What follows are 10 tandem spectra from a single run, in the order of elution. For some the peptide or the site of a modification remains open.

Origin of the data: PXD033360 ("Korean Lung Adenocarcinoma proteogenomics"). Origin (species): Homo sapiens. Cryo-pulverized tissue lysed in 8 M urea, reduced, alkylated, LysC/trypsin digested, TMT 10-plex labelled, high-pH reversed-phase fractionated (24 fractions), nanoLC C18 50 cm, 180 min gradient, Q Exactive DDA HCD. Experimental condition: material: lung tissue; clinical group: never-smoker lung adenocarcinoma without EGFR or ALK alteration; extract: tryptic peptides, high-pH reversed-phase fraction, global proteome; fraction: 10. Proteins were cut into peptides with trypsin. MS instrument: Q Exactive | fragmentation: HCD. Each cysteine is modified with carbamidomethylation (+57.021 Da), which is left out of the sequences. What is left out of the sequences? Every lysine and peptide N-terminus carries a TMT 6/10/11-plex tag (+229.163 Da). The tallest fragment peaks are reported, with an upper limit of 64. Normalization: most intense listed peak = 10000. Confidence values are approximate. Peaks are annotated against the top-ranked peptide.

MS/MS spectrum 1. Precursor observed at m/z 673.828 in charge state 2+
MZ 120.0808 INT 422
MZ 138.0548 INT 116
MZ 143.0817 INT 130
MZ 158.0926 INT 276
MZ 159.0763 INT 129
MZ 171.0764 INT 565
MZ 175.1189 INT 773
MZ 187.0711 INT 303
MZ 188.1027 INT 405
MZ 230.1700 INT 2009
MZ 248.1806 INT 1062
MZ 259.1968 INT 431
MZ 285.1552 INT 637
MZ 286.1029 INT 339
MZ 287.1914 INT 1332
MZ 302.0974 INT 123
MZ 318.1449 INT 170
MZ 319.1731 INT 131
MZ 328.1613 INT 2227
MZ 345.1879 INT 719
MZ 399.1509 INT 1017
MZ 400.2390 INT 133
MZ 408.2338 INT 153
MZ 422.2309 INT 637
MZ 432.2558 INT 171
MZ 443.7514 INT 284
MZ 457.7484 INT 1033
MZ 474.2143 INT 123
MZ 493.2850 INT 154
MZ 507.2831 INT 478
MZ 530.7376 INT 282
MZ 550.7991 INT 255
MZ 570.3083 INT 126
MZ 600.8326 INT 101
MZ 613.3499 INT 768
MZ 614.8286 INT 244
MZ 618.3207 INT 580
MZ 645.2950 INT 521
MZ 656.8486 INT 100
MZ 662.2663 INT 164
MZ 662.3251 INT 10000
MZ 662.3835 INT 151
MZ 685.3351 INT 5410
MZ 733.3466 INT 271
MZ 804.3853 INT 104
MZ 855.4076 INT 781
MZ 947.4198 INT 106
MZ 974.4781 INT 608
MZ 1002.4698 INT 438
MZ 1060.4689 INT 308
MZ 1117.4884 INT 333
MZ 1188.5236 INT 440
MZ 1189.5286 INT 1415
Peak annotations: -
Proposed peptide: unidentified

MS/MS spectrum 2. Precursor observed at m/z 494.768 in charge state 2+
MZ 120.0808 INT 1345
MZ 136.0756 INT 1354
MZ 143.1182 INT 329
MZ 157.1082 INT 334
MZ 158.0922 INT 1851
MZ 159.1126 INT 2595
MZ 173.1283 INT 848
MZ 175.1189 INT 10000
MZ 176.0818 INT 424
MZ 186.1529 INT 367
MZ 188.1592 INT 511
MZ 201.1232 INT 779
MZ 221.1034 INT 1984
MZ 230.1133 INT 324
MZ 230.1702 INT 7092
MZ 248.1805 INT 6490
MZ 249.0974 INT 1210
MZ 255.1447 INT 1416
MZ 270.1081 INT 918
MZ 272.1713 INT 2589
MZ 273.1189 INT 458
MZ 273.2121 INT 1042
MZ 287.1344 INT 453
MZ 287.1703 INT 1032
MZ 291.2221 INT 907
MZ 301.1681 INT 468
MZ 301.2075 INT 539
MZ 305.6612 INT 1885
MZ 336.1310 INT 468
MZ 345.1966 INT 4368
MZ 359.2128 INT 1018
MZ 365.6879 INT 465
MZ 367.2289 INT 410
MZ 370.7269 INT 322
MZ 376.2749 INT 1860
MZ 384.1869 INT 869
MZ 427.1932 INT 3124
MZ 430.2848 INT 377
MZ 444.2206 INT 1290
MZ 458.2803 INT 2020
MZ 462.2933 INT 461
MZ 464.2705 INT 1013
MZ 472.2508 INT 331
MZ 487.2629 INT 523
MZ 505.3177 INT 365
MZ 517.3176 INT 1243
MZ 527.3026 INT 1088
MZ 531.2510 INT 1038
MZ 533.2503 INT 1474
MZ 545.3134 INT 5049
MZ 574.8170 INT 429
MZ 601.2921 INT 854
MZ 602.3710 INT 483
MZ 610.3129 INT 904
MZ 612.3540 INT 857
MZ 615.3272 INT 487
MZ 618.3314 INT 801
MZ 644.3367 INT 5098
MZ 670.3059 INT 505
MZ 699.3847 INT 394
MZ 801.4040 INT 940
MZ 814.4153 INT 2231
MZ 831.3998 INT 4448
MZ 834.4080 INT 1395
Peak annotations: 157.1082 [y1-H2O+]; 158.0922 [y1-NH3+]; 173.1283 [int LS-CO]; 175.1189 [y1+]; 201.1232 [int LS]; 230.1702 [intact tag]; 270.1081 [int PGD]; 273.1189 [y2-NH3+]; 345.1966 [b1+]; 427.1932 [y4-NH3+]; 430.2848 [a2+]; 444.2206 [y4+]; 458.2803 [b2+]; 517.3176 [a3+]; 527.3026 [b3-H2O+]; 531.2510 [y5+]; 545.3134 [b3+]; 644.3367 [y6+]; 699.3847 [b5+]; 814.4153 [b6+]
Proposed peptide: DLSPGDR (prob. 80%); else none of these (prob. 20%)

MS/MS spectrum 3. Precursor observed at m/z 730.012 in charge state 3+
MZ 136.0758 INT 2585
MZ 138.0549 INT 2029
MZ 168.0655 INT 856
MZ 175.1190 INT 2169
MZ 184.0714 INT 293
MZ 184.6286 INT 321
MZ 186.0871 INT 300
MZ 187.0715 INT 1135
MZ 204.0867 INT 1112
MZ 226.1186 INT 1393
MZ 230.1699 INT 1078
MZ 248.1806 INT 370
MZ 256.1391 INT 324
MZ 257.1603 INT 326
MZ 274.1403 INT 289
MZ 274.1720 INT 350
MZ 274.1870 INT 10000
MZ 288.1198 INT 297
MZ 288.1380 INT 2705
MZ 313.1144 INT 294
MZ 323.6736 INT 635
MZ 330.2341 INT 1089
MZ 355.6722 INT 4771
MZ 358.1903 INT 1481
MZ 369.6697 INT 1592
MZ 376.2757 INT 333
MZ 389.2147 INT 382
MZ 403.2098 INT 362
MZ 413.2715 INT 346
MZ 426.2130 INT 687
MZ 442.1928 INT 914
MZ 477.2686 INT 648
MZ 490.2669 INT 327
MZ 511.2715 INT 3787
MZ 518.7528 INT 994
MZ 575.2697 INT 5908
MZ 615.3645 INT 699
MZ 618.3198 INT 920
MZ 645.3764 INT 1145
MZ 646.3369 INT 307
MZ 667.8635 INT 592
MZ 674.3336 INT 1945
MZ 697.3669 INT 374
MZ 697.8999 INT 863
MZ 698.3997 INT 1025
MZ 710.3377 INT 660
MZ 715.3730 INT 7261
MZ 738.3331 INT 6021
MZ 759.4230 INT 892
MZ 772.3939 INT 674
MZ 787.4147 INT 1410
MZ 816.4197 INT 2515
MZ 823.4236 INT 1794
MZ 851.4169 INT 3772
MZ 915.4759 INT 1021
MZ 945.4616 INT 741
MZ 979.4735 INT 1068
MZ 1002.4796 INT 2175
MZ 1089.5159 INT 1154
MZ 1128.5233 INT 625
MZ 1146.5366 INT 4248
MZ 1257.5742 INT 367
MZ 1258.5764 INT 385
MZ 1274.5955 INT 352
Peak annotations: -
Proposed peptide: unassigned

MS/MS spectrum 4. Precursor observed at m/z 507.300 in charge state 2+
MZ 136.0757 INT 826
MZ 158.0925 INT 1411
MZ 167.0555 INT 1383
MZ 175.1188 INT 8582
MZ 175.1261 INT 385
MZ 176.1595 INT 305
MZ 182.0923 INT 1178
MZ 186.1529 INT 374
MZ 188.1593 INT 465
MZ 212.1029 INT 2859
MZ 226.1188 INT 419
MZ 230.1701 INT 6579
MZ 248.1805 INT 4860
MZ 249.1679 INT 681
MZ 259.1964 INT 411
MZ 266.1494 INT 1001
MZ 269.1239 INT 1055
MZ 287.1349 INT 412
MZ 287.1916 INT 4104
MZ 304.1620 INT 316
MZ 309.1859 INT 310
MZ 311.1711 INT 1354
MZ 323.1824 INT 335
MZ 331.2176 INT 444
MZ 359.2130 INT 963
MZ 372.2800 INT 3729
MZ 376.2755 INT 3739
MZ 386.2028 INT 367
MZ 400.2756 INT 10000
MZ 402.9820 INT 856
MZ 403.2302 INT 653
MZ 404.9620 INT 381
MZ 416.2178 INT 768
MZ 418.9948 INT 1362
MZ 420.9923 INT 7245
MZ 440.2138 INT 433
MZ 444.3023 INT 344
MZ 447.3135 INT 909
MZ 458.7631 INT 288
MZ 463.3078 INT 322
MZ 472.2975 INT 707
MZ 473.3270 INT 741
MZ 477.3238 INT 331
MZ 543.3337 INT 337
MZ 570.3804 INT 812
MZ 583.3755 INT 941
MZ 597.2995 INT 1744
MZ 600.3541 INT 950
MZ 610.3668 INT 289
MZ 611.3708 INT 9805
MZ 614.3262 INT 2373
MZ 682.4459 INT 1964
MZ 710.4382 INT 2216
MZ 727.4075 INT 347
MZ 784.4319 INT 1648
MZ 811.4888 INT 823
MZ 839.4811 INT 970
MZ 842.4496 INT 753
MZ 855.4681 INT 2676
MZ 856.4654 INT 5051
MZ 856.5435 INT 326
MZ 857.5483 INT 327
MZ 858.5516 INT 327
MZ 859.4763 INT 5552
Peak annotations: -
Proposed peptide: unassigned

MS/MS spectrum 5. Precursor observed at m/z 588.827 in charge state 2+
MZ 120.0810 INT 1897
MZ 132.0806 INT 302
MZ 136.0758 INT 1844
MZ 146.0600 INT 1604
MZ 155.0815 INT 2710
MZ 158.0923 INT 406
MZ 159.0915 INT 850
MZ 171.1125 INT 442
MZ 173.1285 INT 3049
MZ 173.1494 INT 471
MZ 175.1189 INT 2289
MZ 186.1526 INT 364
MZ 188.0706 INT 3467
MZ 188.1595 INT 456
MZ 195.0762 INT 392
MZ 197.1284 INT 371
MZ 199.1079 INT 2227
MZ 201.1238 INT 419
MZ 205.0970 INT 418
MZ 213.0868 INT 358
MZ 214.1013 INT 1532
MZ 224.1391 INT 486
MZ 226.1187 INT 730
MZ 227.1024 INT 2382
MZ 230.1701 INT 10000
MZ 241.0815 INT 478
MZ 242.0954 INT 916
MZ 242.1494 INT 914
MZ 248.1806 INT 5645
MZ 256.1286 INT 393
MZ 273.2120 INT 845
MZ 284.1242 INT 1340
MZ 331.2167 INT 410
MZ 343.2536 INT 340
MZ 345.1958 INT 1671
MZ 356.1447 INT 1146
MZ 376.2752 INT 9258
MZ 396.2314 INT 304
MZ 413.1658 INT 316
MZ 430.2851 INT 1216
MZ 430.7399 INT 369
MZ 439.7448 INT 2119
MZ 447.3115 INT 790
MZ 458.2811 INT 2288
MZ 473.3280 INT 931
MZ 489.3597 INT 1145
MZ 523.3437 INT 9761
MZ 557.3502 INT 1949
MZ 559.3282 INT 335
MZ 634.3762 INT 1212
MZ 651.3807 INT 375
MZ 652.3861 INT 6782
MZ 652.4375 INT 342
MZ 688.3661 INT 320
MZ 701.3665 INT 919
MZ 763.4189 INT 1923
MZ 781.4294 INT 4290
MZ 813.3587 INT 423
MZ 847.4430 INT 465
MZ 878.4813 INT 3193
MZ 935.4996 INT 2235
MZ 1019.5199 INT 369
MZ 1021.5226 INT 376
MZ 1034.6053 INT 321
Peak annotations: -
Proposed peptide: no peptide assigned

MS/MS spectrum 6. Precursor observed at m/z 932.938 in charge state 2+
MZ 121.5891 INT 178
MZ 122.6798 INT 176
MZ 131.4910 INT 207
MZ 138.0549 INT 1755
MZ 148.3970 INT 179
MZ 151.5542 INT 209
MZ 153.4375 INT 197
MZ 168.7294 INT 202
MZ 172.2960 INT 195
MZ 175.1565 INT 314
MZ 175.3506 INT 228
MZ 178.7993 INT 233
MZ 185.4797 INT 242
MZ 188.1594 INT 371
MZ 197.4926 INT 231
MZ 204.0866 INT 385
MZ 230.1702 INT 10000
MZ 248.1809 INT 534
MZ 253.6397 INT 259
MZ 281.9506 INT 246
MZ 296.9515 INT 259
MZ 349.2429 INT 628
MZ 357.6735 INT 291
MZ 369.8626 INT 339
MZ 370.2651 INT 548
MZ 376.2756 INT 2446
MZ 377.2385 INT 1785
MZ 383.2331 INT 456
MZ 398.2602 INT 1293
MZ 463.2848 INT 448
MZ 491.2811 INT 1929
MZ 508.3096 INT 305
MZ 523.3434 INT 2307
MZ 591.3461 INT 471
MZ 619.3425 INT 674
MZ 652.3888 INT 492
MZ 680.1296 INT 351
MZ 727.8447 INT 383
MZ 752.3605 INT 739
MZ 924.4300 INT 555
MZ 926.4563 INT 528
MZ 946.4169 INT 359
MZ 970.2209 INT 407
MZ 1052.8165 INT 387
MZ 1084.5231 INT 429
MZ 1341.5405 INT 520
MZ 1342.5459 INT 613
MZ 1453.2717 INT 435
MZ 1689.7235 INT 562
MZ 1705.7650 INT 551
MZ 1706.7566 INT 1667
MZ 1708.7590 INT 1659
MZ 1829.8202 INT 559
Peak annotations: -
Proposed peptide: unknown

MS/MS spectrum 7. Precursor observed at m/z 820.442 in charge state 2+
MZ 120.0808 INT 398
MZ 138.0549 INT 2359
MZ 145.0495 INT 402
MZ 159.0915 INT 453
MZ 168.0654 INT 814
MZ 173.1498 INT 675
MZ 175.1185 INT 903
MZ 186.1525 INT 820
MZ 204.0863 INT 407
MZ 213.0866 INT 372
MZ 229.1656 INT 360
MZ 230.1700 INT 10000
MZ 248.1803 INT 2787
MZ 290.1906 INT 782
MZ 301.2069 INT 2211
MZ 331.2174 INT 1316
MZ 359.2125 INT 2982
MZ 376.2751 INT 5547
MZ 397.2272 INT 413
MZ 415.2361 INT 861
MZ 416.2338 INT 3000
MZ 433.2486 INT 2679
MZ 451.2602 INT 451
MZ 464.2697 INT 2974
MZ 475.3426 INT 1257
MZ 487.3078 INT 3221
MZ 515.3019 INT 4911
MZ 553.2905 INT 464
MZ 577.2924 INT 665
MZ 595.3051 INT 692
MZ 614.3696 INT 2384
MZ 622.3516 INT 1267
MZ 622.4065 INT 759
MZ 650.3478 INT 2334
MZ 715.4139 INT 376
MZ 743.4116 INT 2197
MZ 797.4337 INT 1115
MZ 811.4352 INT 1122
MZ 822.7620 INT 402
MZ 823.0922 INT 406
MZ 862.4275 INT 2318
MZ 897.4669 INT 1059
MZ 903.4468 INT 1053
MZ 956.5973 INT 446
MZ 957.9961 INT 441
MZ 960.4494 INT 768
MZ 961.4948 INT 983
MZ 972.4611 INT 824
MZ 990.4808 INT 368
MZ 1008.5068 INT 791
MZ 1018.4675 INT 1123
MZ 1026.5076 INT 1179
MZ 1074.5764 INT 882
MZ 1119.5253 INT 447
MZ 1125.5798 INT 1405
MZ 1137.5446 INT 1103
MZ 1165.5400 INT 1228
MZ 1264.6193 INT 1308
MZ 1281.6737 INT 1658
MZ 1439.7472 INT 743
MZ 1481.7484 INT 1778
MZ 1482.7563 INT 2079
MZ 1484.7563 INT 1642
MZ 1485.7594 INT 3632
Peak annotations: -
Proposed peptide: no peptide assigned

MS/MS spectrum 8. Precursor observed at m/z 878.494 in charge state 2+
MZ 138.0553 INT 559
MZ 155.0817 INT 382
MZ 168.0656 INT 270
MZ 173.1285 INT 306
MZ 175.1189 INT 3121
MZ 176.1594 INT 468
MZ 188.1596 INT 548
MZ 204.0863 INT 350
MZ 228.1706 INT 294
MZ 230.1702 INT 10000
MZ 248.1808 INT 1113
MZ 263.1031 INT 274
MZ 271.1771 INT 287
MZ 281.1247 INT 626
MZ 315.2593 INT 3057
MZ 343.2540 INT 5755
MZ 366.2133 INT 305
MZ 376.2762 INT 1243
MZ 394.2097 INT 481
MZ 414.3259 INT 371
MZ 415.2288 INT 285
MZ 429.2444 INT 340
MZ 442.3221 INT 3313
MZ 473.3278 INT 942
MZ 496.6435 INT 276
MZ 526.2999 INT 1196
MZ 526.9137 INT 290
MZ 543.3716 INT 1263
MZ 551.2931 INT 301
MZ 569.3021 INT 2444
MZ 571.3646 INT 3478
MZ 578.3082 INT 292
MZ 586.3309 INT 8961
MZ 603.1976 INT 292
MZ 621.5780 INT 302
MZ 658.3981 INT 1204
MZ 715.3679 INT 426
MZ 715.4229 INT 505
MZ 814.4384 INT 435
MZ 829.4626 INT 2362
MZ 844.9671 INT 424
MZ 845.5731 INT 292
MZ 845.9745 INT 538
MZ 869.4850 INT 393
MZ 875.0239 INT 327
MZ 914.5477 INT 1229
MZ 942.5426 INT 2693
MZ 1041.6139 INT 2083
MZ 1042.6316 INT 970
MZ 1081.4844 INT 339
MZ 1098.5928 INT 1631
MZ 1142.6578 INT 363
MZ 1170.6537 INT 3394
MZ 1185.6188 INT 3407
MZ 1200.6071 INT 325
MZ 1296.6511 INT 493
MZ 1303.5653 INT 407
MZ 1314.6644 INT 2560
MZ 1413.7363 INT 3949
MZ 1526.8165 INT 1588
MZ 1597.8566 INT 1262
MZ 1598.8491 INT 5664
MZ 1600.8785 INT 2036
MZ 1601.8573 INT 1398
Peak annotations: -
Proposed peptide: unassigned

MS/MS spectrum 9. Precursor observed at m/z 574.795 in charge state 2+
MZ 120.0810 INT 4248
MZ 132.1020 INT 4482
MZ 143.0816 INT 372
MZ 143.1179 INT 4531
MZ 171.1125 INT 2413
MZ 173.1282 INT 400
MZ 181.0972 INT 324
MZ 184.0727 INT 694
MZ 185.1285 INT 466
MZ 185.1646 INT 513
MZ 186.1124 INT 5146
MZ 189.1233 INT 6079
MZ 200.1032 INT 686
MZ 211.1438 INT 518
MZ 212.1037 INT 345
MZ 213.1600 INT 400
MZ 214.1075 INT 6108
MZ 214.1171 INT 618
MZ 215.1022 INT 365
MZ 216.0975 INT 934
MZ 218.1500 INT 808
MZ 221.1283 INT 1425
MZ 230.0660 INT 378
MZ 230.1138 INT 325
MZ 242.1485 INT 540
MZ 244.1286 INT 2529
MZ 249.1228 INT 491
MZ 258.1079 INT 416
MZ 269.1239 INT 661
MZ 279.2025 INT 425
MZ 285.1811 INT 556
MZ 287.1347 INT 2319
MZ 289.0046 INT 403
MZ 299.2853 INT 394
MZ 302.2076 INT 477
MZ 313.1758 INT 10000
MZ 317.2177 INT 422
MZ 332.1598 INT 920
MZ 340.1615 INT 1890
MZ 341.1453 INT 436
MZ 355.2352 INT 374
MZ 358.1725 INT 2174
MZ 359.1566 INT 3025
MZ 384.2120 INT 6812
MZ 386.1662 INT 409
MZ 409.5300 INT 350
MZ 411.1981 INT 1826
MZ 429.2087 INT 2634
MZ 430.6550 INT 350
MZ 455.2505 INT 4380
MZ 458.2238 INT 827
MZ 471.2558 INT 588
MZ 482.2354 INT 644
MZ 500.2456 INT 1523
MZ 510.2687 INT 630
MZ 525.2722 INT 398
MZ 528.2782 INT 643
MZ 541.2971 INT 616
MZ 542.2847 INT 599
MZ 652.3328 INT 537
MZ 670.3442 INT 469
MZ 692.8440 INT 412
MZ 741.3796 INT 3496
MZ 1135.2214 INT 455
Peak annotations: -
Proposed peptide: no reliable match

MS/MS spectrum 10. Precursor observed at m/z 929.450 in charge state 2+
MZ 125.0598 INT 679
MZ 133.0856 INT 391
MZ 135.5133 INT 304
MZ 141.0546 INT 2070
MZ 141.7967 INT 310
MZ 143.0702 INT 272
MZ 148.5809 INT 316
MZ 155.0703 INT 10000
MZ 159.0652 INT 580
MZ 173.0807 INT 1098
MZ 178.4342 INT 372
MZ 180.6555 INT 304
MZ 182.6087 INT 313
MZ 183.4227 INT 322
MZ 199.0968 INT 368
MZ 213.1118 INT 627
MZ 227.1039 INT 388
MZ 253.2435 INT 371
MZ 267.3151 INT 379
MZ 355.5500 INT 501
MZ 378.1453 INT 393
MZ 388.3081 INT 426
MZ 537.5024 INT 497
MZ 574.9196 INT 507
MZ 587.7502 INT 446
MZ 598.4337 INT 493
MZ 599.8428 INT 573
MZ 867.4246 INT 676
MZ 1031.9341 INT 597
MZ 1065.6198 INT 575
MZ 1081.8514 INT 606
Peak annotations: -
Proposed peptide: none found